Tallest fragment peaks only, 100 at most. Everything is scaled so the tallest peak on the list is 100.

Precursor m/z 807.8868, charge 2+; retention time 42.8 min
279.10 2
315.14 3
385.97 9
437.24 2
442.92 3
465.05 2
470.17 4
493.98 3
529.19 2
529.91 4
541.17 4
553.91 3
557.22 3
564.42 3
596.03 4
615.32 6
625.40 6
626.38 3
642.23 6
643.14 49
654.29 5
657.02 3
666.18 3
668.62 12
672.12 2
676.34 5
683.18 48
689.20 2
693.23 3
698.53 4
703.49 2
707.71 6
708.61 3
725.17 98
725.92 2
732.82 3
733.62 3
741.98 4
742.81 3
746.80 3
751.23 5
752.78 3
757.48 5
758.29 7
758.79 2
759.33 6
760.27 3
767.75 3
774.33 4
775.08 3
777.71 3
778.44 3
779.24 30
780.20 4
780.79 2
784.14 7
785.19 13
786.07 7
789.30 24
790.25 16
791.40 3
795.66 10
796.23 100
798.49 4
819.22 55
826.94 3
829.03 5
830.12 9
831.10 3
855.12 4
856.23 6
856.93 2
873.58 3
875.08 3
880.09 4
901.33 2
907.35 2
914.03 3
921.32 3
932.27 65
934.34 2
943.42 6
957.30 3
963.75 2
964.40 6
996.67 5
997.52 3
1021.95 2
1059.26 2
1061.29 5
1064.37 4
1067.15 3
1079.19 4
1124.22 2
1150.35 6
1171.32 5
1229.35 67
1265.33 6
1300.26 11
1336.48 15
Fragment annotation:
mz,ion
796.23,b8
1229.35,y12
932.27,y9
819.22,y8
683.18,b7
779.24,b8-NH3
1336.48,b14
385.97,b4
1150.35,b12
964.40,b10
1265.33,b13
780.20,b8-NH3 M+1
666.18,b7-NH3
279.10,y2
Peptide: NAEAPAELPADADALF
Estimated confidence: very high, 99%
Mods: none; Elemental formula: C71H107N17O26; Mass error: +1.1 ppm; From protein: Probable cobalt-precorrin-6B C(15)-methyltransferase (decarboxylating) (cbiT, Q9HPN4); Protein positions: 86-101; Protein's organism: Halobacterium salinarum; Order taken from the database: N1-A4, P5-E7, P9-A10, D11-A12, L15-F16

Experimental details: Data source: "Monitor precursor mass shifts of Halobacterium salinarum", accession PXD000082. Species in the dataset: Halobacterium salinarum and Homo sapiens. Cells lysed; gas vesicles removed by flotation and ultracentrifugation (GV-depleted lysate); proteins trypsin-digested, C18 spin-column cleanup; LC-MS/MS on LTQ-Orbitrap XL, SEQUEST search. Experimental condition: strain: NRC-1; material: gas vesicle-depleted cell lysate; medium: complex Halobacterium medium with trace metals (CM+). Proteins were proteolysed with trypsin. MS2 fragmentation method: CID. MS2 resolution: low (0.5 m/z tolerance).